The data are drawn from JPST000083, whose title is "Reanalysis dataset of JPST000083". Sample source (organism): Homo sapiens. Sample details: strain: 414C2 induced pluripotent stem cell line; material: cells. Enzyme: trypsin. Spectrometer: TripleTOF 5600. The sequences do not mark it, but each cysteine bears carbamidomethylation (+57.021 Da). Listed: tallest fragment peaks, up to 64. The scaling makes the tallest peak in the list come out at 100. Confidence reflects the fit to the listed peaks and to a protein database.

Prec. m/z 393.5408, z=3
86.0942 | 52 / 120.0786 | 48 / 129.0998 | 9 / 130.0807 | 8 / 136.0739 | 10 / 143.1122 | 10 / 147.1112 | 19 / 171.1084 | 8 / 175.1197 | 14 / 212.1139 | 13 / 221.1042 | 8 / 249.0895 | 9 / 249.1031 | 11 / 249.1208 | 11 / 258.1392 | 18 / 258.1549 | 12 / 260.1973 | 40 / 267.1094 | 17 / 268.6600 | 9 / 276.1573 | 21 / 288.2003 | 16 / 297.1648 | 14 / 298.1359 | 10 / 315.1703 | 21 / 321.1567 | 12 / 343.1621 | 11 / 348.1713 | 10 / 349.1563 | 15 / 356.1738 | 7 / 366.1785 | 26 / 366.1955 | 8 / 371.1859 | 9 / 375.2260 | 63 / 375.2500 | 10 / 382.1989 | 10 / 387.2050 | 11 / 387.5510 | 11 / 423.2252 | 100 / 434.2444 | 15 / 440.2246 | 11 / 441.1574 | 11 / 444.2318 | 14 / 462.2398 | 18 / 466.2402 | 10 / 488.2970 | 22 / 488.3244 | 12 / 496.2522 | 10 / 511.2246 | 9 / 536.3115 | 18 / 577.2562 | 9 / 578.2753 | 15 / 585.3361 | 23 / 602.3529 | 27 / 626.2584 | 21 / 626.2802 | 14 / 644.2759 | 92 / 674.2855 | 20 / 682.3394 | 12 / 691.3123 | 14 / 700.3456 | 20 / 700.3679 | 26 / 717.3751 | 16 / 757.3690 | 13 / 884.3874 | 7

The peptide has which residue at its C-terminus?
Lysine [K].

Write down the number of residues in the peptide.
Peptide length = 11 residues.

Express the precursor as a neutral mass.
1177.601 Da; that is (m/z − 1.00728) times 3.

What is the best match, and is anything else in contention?
  IGSGFDNIDIK | 0.99

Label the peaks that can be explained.
147.11 -> y1; 260.20 -> y2; 375.23 -> y3; 602.35 -> y5; 717.38 -> y6; 315.17 -> b4; 462.24 -> b5; 577.26 -> b6; 691.31 -> b7; 700.35 -> y6-17; 444.23 -> b5-18; 674.29 -> b7-17; 434.24 -> a5; 343.16 -> internal-DNI; 86.09 -> L/I immonium; 120.08 -> F immonium

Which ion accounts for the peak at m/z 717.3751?
m/z 717.3751: y6, the last 6 residues (DNIDIK), charge 1+.

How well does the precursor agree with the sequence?
By calculation the m/z is 393.5399, which means an error of +2.3 ppm.

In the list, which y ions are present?
y1, y2, y3, y5 and y6.

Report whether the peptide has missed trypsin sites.
Missed sites: 0.